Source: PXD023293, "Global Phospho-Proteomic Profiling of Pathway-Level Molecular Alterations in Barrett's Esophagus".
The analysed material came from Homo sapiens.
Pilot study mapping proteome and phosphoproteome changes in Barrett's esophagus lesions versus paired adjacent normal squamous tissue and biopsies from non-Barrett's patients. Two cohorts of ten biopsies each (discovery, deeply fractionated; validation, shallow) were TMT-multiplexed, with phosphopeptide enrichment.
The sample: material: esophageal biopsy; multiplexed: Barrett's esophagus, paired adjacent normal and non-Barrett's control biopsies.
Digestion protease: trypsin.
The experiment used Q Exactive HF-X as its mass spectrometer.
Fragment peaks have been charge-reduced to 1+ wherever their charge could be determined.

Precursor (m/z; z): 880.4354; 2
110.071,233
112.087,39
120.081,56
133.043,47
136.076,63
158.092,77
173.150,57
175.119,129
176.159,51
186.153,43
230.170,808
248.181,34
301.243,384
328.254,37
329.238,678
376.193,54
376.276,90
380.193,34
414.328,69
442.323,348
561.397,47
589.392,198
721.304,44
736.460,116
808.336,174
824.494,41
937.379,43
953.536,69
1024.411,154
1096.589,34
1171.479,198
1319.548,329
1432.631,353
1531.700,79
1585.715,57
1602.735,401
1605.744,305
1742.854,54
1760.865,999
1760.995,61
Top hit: (+229.16)-VIFFSESGC(+57.02)QGSGR (0.99)
Elemental formula: C73[13C]4H119N20[15N]O24S
Theoretical neutral mass: 1758.8562 Da
Precursor error: +0.0 ppm
Matched intensity: 52%
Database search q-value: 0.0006
Neutral mass: 1758.856 Da
Labelled peaks:
110.071,233 ?
112.087,39 imm R-NH3
120.081,56 imm F
133.043,47 imm C(cam)
136.076,63 ?
158.092,77 y1-NH3
173.150,57 ?
175.119,129 y1
176.159,51 ?
186.153,43 ?
230.170,808 cleaved tag
248.181,34 ?
301.243,384 a1
328.254,37 ?
329.238,678 b1
376.193,54 y4
376.276,90 ?
380.193,34 ?
414.328,69 a2
442.323,348 b2
561.397,47 a3
589.392,198 b3
721.304,44 y7
736.460,116 b4
808.336,174 y8
824.494,41 ?
937.379,43 y9
953.536,69 ?
1024.411,154 y10
1096.589,34 b8
1171.479,198 y11
1319.548,329 ?
1432.631,353 ?
1531.700,79 ?
1585.715,57 ?
1602.735,401 ?
1605.744,305 ?
1742.854,54 ?
1760.865,999 ?
1760.995,61 ?